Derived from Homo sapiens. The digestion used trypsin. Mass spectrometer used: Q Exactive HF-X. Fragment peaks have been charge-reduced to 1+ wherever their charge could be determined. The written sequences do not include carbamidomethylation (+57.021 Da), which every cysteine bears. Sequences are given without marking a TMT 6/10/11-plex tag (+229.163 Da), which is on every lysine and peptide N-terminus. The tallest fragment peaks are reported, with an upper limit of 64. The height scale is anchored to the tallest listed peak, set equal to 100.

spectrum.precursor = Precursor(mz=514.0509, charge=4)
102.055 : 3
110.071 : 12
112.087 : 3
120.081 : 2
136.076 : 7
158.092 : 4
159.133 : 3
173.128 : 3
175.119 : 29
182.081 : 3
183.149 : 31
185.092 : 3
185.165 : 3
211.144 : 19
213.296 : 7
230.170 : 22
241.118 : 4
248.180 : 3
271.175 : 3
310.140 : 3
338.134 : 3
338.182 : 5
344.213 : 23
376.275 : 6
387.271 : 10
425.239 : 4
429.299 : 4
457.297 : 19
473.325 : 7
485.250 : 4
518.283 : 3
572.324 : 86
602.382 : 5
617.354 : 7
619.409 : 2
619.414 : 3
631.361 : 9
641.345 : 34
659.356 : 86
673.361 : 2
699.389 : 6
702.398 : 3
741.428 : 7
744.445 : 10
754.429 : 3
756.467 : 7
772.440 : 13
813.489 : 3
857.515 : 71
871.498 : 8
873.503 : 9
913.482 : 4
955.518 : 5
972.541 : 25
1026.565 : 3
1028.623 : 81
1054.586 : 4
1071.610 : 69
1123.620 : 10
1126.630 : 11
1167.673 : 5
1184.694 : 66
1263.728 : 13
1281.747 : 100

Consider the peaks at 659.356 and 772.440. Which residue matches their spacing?
Peak-to-peak difference 113.084; matches leucine or isoleucine (L/I), residue mass 113.084.

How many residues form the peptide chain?
Length: 14 residues.

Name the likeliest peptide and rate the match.
NLDSLPLVDTHSKR 99%

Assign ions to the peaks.
1281.747 y9
572.324 b3
659.356 b4
857.515 y5
1071.610 y7
1184.694 y8
641.345 b4-H2O
183.149 internal LP-CO
175.119 y1
972.541 y6
344.213 b1
230.170 tag ion
457.297 b2
211.144 internal LP
1263.728 y9-H2O
772.440 b5
110.071 H immonium
744.445 a5
631.361 a4
756.467 y4
955.518 y6-NH3
1167.673 y8-NH3
602.382 y3-NH3
429.299 a2
1054.586 y7-NH3
158.092 y1-NH3
425.239 internal PLVD
754.429 b5-H2O
112.087 R-NH3 immonium
619.409 y3

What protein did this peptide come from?
Vimentin (VIM, P08670), residues 427 to 440.

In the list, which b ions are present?
b1, b2, b3, b4 and b5.

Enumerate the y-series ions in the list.
y1, y3, y4, y5, y6, y7, y8 and y9.

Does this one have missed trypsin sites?
1 altogether: after K13.